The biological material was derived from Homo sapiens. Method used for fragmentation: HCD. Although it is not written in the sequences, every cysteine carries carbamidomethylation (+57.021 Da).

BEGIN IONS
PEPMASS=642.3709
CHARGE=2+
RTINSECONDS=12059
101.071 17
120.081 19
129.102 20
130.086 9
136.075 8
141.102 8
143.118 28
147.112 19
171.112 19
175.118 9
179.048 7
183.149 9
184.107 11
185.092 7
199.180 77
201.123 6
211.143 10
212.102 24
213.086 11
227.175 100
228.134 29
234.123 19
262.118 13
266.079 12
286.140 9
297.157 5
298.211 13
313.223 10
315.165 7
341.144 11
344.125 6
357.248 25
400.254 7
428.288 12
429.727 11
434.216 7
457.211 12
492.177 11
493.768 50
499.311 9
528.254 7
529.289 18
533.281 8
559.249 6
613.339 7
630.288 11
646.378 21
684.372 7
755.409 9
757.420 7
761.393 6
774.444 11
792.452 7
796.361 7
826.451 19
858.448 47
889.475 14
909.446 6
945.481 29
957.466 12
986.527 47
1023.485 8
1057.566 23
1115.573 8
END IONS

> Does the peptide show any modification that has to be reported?
No, nothing to report.

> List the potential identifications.
LLAPDQFAAPLK (99%)

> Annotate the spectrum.
101.071 is imm(Q); 120.081 is imm(F); 129.102 is y1-H2O; 130.086 is y1-NH3; 147.112 is y1; 183.149 is internal PL-CO; 185.092 is internal PD-CO; 199.180 is a2; 211.143 is internal PL; 213.086 is internal PD; 227.175 is b2; 298.211 is b3; 341.144 is internal PDQ; 357.248 is y3; 428.288 is y4; 493.768 is y9++; 529.289 is y10++; 559.249 is internal PDQFA; 630.288 is internal PDQFAA; 757.420 is y7-NH3; 774.444 is y7; 889.475 is y8; 986.527 is y9; 1057.566 is y10

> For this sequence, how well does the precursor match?
That is an error of -1.0 ppm, since the calculated m/z is 642.3715.